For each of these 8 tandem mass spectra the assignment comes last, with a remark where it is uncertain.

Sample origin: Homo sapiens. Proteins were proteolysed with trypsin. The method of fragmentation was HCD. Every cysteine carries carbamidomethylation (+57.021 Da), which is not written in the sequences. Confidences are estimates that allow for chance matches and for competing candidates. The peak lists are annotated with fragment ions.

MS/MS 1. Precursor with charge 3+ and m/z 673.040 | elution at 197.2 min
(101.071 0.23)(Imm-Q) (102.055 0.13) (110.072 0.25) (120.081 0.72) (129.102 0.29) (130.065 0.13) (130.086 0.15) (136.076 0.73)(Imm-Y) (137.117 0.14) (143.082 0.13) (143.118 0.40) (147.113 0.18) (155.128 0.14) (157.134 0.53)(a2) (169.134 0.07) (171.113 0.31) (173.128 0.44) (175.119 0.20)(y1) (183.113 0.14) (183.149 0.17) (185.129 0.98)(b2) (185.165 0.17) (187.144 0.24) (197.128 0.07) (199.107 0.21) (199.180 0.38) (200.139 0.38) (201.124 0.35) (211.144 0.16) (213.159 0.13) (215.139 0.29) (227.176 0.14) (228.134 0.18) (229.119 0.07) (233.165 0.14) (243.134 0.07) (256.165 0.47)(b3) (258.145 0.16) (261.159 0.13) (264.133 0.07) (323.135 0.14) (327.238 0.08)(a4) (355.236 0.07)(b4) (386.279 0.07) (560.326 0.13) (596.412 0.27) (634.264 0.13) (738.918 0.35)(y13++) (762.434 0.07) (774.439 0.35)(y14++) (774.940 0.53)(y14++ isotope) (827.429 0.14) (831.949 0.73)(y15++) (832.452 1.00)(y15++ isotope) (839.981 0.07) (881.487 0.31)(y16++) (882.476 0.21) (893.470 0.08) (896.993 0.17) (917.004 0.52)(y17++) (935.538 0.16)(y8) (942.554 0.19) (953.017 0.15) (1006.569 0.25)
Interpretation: LAAVDATVNQVLASRYGIR
Match confidence: 90%
Runners-up: none close
Modified residues: none
Formula: C88H149N27O27
Stretches of unproven order: L1-A2, T7-V11, L12-I18

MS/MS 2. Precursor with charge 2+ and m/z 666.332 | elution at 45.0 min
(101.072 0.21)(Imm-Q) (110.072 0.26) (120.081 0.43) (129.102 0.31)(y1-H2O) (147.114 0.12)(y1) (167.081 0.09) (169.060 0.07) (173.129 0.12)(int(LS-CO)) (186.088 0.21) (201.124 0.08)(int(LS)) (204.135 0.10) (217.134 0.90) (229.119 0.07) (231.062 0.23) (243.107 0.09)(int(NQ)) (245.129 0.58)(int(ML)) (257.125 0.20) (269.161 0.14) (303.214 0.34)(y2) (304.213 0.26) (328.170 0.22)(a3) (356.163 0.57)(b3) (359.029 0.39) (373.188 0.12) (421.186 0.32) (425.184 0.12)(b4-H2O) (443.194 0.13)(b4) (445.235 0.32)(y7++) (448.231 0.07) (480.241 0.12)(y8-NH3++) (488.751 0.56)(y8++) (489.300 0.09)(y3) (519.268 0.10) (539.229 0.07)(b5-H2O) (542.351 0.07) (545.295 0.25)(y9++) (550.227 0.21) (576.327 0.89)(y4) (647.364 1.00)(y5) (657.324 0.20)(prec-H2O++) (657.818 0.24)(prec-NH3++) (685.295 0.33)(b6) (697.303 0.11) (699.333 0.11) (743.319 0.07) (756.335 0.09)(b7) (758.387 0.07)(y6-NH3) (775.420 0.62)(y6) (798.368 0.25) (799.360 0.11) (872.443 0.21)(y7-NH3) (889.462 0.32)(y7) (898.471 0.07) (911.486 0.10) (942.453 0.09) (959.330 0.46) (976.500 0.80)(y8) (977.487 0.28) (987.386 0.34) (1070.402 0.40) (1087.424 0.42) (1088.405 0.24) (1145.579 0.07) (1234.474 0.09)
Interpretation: (-17.03)-QMLSNQASWRK
Match confidence: 99%
Runners-up: none close
Modified residues: cyclisation to pyroglutamate on the N-terminus
Formula: C57H90N18O17S
Stretches of unproven order: Q1-M2

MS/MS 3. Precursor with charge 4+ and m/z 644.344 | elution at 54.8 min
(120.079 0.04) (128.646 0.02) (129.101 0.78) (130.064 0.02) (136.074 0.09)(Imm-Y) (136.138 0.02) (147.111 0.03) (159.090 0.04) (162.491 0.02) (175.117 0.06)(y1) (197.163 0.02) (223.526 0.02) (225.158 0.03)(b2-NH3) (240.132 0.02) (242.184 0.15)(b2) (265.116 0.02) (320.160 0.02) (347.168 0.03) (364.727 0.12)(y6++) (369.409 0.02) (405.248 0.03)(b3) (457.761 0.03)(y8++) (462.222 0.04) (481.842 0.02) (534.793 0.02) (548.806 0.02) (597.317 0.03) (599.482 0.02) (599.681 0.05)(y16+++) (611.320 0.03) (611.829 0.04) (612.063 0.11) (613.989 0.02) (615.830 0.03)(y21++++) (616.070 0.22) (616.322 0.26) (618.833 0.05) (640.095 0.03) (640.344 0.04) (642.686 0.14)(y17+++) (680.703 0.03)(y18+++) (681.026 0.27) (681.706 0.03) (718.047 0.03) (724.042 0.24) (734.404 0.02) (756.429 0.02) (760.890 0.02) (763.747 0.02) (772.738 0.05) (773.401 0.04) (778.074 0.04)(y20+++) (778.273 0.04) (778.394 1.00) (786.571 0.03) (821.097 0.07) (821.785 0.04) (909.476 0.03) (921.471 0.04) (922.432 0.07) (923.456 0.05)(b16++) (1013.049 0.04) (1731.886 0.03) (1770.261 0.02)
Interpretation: LKYENEVALRQSVEADINGLRR isolated at M+1
Match confidence: 45%
Runners-up: LKYEN(+0.98)EVALRQSVEADINGLRR, 25%; LKYENEVALRQ(+0.98)SVEADINGLRR, 15%

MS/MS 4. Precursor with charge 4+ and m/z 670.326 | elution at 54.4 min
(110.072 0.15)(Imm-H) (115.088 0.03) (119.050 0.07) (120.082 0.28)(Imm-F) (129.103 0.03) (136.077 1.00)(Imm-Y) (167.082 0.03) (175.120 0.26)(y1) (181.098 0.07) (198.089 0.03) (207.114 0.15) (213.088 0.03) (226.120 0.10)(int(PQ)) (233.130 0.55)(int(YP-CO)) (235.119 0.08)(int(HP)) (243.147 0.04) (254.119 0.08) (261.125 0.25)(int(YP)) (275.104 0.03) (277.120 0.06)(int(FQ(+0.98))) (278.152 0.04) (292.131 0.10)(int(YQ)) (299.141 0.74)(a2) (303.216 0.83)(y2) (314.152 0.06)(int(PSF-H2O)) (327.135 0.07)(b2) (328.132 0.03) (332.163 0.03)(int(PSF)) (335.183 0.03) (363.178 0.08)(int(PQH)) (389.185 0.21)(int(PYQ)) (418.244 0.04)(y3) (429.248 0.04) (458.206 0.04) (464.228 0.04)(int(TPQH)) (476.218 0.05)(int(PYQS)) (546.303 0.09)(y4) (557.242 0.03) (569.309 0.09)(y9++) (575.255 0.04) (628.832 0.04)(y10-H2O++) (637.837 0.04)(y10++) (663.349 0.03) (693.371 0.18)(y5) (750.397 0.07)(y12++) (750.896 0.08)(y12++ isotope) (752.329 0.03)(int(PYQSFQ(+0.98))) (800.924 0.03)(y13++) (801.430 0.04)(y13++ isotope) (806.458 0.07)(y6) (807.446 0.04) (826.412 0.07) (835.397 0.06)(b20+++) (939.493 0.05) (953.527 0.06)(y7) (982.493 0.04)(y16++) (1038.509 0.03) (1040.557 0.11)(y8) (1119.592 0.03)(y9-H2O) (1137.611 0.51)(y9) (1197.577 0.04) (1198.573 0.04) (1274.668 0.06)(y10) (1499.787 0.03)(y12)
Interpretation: YYPYQSFQ(+0.98)TPQHPSFLFQDKR
Match confidence: 90%
Runners-up: YYPYQ(+0.98)SFQTPQHPSFLFQDKR, 5%
Localization is not certain.
Modified residues: deamidation on Q8
Formula: C127H172N30O35
Stretches of unproven order: P3-Q5, S6-Q8, P10-Q11

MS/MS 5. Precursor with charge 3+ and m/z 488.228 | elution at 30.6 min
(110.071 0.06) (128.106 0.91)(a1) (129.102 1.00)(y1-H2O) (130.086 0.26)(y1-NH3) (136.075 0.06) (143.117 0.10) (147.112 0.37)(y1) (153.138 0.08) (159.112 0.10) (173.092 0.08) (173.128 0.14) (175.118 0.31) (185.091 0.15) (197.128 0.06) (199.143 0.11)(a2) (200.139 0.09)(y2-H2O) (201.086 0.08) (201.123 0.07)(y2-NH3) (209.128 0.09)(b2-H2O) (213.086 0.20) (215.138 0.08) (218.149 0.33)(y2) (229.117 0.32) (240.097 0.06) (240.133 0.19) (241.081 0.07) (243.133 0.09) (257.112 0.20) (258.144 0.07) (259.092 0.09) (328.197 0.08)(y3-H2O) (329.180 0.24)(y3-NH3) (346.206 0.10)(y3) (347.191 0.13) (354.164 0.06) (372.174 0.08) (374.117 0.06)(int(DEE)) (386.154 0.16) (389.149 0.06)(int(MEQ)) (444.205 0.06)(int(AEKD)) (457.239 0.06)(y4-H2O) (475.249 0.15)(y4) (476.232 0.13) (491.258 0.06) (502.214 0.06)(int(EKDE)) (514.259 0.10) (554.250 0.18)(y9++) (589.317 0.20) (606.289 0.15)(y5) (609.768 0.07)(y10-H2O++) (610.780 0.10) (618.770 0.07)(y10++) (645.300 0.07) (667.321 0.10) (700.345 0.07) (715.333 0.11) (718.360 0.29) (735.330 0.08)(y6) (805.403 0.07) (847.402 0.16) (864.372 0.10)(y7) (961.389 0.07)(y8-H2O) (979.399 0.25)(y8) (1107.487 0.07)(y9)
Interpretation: (+42.01)-LAEKDEEMEQAK
Match confidence: 99%
Runners-up: none close
Modified residues: acetylation on the N-terminus
Formula: C60H99N15O25S
Stretches of unproven order: L1-A2

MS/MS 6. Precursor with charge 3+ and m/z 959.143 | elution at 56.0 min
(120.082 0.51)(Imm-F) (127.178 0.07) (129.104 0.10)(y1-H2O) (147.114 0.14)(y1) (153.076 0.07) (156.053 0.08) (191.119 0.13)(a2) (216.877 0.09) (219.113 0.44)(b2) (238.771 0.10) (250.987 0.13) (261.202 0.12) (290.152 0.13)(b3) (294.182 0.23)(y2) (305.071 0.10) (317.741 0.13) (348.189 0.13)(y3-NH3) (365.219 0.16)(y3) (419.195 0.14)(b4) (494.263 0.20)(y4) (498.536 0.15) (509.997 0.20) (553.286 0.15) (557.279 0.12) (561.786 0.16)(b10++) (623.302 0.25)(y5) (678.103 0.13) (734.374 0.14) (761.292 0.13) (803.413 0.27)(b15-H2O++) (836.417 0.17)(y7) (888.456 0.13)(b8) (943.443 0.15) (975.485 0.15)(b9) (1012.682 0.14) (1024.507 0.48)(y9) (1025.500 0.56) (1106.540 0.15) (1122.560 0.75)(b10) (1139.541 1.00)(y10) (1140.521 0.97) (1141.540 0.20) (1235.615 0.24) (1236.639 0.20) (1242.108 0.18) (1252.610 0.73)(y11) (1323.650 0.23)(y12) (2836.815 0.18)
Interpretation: AFAEKNNLSFIETSALDSTNVEEAFK
Match confidence: 99%
Runners-up: none close
Modified residues: none
Formula: C127H195N31O45
Stretches of unproven order: A1-F2, K5-L8, I11-S14, S18-T19, N20-V21

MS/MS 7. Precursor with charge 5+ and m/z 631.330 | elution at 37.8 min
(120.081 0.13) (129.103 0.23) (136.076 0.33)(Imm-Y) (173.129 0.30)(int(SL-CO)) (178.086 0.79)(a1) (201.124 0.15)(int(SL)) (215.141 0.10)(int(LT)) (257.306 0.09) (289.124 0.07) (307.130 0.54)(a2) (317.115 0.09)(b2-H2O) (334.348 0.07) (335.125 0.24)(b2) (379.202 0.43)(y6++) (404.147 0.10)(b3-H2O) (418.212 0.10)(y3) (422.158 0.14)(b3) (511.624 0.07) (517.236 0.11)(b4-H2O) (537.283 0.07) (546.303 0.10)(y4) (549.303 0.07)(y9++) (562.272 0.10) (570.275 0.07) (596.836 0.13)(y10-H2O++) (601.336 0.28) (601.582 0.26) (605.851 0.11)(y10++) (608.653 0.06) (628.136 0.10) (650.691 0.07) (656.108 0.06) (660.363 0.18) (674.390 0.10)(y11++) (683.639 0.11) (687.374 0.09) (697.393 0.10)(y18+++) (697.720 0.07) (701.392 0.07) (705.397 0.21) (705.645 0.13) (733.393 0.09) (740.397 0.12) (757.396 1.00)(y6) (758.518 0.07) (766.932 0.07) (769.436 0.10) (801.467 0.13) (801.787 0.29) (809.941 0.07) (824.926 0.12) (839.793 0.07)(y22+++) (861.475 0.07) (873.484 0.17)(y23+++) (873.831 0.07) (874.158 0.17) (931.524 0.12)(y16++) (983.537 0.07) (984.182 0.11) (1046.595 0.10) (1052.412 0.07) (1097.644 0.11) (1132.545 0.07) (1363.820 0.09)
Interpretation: (+42.01)-YESLTDPSKLDSGKELHINLIPNKQDR
Match confidence: 90%
Runners-up: none close
Modified residues: acetylation on the N-terminus
Formula: C137H222N38O47
Stretches of unproven order: Y1-E2, D6-K9, L10-D11, S12-L16, N19-I21, P22-N23, Q25-R27

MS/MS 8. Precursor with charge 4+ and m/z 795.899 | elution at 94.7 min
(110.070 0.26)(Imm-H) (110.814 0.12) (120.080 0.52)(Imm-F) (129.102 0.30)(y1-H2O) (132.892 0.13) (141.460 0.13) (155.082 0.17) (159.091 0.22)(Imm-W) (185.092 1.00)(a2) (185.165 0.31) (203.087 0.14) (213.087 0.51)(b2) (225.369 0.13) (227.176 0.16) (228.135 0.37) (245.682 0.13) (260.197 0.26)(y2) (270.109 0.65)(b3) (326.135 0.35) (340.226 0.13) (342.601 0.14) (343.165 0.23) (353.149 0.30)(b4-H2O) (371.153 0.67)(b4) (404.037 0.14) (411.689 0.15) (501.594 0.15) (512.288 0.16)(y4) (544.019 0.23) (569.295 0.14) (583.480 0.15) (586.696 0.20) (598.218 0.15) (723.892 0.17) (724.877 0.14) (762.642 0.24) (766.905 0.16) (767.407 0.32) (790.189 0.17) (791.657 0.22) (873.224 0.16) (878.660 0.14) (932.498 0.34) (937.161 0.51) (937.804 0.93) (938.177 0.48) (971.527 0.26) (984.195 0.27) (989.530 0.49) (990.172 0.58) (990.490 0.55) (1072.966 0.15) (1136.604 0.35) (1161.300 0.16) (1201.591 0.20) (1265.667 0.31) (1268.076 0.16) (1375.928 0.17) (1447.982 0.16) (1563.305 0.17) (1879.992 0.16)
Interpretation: DPGTPDQFLRDFLKGEVQFGSWFDHIK isolated at M+1
Match confidence: 55%
Runners-up: none close